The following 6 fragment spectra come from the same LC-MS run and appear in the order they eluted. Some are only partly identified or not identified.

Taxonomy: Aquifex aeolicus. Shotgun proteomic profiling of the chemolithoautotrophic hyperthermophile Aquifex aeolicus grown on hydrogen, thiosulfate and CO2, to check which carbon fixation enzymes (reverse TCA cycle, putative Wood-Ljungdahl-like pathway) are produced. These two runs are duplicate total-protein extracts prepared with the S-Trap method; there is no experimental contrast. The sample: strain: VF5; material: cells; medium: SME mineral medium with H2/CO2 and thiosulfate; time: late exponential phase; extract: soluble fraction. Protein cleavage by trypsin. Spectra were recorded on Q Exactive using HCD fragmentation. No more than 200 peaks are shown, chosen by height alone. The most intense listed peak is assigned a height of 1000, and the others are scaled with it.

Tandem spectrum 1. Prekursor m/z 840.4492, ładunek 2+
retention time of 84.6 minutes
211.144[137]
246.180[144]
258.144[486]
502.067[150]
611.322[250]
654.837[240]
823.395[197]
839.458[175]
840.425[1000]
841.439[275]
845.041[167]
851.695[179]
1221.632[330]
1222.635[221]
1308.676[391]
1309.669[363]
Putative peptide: SGIISPDEKTIEYVK via the M+1 peak, probable, 90%
Peak identities: 246.180 -> y2, 258.144 -> b3, 611.322 -> y10^2, 654.837 -> y11^2, 1221.632 -> y10, 1222.635 -> y10+i, 1308.676 -> y11, 1309.669 -> y11+i

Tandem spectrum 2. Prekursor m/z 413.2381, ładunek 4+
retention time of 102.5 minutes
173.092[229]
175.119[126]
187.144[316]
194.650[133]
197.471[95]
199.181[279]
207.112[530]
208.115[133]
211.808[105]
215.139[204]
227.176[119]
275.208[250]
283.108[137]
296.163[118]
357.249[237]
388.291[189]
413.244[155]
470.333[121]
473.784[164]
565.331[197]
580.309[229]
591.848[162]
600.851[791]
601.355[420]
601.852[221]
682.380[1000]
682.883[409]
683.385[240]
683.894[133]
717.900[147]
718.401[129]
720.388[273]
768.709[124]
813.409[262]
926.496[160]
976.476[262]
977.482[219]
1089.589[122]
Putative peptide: ITAYADRLLEDLKK via the M+1 peak, probable, 90%
Peak identities: 173.092 -> internal TA, 187.144 -> a2, 194.650 -> y3^2, 199.181 -> internal LL-CO, 215.139 -> b2, 227.176 -> internal LL, 275.208 -> y2, 388.291 -> y3, 565.331 -> y9^2, 591.848 -> y10-H2O^2, 600.851 -> y10^2, 601.355 -> y10^2+i, 601.852 -> y10^2+2i, 682.380 -> y11^2, 682.883 -> y11^2+i, 683.385 -> y11^2+2i, 717.900 -> y12^2, 718.401 -> y12^2+i

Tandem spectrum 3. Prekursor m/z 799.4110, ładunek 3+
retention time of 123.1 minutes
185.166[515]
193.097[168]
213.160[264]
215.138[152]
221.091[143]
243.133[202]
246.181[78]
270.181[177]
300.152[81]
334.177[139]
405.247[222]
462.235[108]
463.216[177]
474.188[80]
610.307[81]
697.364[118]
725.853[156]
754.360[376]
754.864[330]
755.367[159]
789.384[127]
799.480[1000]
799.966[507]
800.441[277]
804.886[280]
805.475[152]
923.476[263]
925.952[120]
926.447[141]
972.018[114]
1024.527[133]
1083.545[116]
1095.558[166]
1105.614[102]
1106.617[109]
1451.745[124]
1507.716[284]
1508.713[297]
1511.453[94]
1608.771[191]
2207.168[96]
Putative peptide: LVGYIEITPE[Carbamidomethyl]EATPHQVWEK, unlikely, 20% or LVGYIEITPEE[Carbamidomethyl]ATPHQVWEK, unlikely, 20%
Too few site-determining ions to place the modification firmly.
Peak identities for the first candidate: 185.166 -> a2, 193.097 -> internal GY-CO, 213.160 -> b2, 215.138 -> internal IT, 221.091 -> internal GY, 243.133 -> internal IE, 270.181 -> b3, 334.177 -> internal GYI, 462.235 -> y3, 463.216 -> internal GYIE, 754.360 -> y12^2, 754.864 -> y12^2+i, 755.367 -> y12^2+2i, 804.886 -> y13^2, 923.476 -> y7, 925.952 -> y15^2, 926.447 -> y15^2+i, 1024.527 -> y8, 1095.558 -> y9, 1507.716 -> y12, 1508.713 -> y12+i, 1608.771 -> y13

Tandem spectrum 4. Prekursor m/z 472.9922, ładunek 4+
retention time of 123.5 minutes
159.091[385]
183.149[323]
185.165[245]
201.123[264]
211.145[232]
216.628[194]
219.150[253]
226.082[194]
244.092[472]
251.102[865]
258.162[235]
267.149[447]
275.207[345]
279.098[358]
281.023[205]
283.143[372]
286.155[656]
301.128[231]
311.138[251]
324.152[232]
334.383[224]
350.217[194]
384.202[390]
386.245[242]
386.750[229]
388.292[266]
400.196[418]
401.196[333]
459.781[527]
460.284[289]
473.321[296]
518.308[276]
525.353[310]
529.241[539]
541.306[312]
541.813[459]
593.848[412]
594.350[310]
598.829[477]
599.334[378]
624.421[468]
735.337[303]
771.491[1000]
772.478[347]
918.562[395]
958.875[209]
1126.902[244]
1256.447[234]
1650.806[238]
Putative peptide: VWNEYDYFFVHIKK via the M+1 peak, confident, 99%
Peak identities: 159.091 -> imm(W), 226.082 -> internal NE-H2O, 244.092 -> internal NE, 251.102 -> internal YD-CO, 258.162 -> a2, 275.207 -> y2, 279.098 -> internal YD, 283.143 -> internal YF-CO, 286.155 -> b2, 301.128 -> internal WN, 311.138 -> internal YF, 350.217 -> internal VHI, 384.202 -> internal FVH, 386.245 -> y6^2, 386.750 -> y6^2+i, 388.292 -> y3, 400.196 -> b3, 459.781 -> y7^2, 460.284 -> y7^2+i, 525.353 -> y4, 529.241 -> b4, 541.306 -> y8^2, 598.829 -> y9^2, 599.334 -> y9^2+i, 624.421 -> y5, 771.491 -> y6, 918.562 -> y7

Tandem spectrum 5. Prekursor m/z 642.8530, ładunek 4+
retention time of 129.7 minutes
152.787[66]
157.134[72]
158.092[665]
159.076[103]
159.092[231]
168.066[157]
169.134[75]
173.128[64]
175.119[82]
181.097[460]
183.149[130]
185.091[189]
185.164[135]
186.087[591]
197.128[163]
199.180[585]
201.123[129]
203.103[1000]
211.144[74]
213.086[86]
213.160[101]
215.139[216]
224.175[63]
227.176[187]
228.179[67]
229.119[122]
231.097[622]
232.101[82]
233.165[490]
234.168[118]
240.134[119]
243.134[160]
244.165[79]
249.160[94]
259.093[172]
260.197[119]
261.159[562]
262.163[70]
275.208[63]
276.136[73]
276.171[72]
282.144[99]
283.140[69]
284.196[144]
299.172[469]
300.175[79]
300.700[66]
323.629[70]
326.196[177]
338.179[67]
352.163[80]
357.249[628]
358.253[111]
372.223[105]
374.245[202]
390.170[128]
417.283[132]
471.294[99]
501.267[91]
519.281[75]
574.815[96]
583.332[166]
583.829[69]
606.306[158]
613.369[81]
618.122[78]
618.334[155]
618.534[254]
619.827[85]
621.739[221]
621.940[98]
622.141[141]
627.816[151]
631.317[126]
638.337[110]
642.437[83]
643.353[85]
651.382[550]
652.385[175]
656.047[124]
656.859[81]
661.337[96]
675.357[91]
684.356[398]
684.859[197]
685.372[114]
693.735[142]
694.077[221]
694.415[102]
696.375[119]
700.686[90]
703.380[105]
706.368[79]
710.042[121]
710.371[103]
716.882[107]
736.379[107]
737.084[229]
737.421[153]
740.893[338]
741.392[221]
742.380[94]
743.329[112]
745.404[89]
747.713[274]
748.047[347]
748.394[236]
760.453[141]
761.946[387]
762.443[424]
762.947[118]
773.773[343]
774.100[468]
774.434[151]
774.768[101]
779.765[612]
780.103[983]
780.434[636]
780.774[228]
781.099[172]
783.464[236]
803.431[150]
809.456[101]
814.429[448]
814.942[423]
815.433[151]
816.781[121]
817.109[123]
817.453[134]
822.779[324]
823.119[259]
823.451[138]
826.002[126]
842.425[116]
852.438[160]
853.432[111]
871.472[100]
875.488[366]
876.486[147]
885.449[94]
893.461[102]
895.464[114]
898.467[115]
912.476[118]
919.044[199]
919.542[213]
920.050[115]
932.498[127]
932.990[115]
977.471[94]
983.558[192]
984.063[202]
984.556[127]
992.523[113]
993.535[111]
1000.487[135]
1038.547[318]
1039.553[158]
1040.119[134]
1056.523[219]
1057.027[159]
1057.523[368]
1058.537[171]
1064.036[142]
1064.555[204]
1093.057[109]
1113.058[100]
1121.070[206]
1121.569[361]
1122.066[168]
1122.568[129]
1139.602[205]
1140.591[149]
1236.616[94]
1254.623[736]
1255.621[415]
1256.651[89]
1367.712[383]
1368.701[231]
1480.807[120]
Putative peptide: TEEELESVKPLRELEEISVPLK via the M+1 peak, likely, 65%
Peak identities: 203.103 -> a2, 213.086 -> b2-H2O, 231.097 -> b2, 232.101 -> b2+i, 260.197 -> y2, 357.249 -> y3, 358.253 -> y3+i, 638.337 -> precursor-NH3^4, 656.047 -> y17^3, 693.735 -> y18^3, 706.368 -> b12^2, 761.946 -> y13^2, 762.443 -> y13^2+i, 762.947 -> y13^2+2i, 779.765 -> y20^3, 780.103 -> y20^3+i, 780.434 -> y20^3+2i, 780.774 -> y20^3+3i, 822.779 -> y21^3, 823.119 -> y21^3+i, 823.451 -> y21^3+2i, 826.002 -> y14^2, 919.044 -> y16^2, 919.542 -> y16^2+i, 920.050 -> y16^2+2i, 983.558 -> y17^2, 984.063 -> y17^2+i, 984.556 -> y17^2+2i, 1040.119 -> y18^2, 1056.523 -> b18^2, 1057.027 -> b18^2+i, 1057.523 -> b18^2+2i, 1139.602 -> y10-NH3

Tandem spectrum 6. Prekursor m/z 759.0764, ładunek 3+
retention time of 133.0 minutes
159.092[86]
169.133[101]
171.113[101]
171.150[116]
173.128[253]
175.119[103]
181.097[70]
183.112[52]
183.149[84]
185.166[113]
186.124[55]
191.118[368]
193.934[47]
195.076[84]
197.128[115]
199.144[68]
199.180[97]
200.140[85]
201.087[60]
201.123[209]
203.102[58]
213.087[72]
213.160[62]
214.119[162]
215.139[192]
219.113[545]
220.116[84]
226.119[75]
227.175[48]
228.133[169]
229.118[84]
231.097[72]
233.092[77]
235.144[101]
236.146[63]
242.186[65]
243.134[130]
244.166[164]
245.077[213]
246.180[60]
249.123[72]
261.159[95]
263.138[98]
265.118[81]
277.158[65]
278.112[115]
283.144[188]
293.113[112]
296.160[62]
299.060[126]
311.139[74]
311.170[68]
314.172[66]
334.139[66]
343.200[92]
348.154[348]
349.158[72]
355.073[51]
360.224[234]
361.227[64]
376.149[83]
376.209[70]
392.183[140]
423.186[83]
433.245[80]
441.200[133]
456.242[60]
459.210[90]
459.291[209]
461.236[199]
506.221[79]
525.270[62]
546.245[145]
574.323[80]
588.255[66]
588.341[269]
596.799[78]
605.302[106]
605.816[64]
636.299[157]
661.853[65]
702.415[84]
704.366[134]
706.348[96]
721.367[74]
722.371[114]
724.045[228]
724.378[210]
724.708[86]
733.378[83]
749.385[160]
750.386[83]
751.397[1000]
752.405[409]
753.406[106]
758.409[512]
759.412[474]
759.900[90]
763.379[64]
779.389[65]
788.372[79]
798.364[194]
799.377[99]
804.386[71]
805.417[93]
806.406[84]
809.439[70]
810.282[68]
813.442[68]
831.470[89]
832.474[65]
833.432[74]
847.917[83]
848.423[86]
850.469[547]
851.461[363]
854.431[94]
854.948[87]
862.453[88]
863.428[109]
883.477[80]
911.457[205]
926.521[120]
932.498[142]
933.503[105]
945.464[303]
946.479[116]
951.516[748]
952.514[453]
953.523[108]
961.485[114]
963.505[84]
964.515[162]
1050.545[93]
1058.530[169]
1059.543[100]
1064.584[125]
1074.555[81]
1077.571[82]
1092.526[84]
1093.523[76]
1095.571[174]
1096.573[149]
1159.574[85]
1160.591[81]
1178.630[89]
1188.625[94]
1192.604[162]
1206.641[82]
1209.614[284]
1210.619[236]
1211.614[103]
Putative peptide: FAEILKETYNITVYEVNVK via the M+2 peak, confident, 99%
Peak identities: 173.128 -> internal TV-CO, 183.112 -> internal TV-H2O, 186.124 -> internal VN-CO, 191.118 -> a2, 197.128 -> internal IT-H2O, 199.180 -> internal IL-CO, 200.140 -> internal NI-CO, 201.087 -> internal AE, 201.123 -> internal TV, 203.102 -> internal ET-CO, 213.087 -> internal ET-H2O, 214.119 -> internal VN, 215.139 -> internal IT, 219.113 -> b2, 220.116 -> b2+i, 227.175 -> internal IL, 228.133 -> internal NI, 229.118 -> internal EV, 231.097 -> internal ET, 235.144 -> internal VY-CO, 242.186 -> internal LK, 243.134 -> internal EI, 246.180 -> y2, 263.138 -> internal VY, 265.118 -> internal TY, 278.112 -> internal YN, 293.113 -> internal YE, 296.160 -> internal AEI-H2O, 314.172 -> internal AEI, 343.200 -> y3-NH3, 348.154 -> b3, 349.158 -> b3+i, 360.224 -> y3, 361.227 -> y3+i, 376.209 -> y6^2, 392.183 -> internal VYE, 433.245 -> a4, 459.291 -> y4, 461.236 -> b4, 506.221 -> internal YEVN, 574.323 -> b5, 588.341 -> y5, 596.799 -> b10-NH3^2, 605.302 -> b10^2, 661.853 -> b11^2, 702.415 -> b6, 733.378 -> y6-H2O, 751.397 -> y6, 752.405 -> y6+i, 753.406 -> y6+2i, 758.409 -> precursor^3, 813.442 -> b7-H2O, 831.470 -> b7, 832.474 -> b7+i, 833.432 -> y7-NH3, 850.469 -> y7, 932.498 -> b8, 933.503 -> b8+i, 951.516 -> y8, 952.514 -> y8+i, 953.523 -> y8+2i, 1064.584 -> y9, 1077.571 -> b9-H2O, 1095.571 -> b9, 1096.573 -> b9+i, 1178.630 -> y10, 1192.604 -> b10-NH3, 1209.614 -> b10, 1210.619 -> b10+i, 1211.614 -> b10+2i